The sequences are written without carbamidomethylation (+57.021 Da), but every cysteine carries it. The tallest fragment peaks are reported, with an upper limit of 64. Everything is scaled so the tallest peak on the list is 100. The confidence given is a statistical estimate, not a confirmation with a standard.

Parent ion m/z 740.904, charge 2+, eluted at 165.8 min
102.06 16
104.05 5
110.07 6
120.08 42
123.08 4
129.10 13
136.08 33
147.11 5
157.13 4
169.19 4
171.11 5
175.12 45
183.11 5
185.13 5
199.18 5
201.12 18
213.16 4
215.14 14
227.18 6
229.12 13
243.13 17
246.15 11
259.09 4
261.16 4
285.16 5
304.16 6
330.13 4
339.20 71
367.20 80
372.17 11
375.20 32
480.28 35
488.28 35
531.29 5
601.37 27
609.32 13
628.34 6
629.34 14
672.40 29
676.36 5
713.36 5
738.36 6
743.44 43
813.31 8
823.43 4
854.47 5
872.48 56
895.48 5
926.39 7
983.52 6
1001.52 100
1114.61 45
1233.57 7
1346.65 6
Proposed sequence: [-17.0265]-QAALLEEAALLAER
Confidence in the match: secure
Could also be: none close
Mods: cyclisation to pyroglutamate on the N-terminus
Elemental formula: C65H109N17O22
Calculated monoisotopic mass: 1479.7933 Da
Bonds covered: 10 of 13
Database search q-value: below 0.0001
Protein: Spectrin beta chain (Sptbn4, Q8VIE5)
Organism: Mus musculus
Measured neutral mass: 1479.793 Da
Interpreted peaks: [(1001.52, "y9+"), (367.20, "b4+"), (339.20, "a4+"), (872.48, "y8+"), (175.12, "y1+"), (1114.61, "y10+"), (743.44, "y7+"), (488.28, "y4+"), (480.28, "b5+"), (375.20, "y3+"), (672.40, "y6+"), (601.37, "y5+"), (243.13, "internal-LE"), (102.06, "immonium E"), (215.14, "internal-LE-CO"), (609.32, "b6+"), (372.17, "internal-LEE"), (738.36, "b7+"), (983.52, "y9-H2O+"), (304.16, "y2+"), (227.18, "internal-LL"), (199.18, "internal-LL-CO"), (854.47, "y8-H2O+"), (185.13, "internal-AL"), (330.13, "internal-EEA"), (259.09, "internal-EE"), (157.13, "internal-AL-CO")]

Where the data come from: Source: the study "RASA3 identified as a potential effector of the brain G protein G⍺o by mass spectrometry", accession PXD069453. Organism(s): Mus musculus. Peptides were produced with trypsin as the protease. Spectra were acquired on Q Exactive Plus.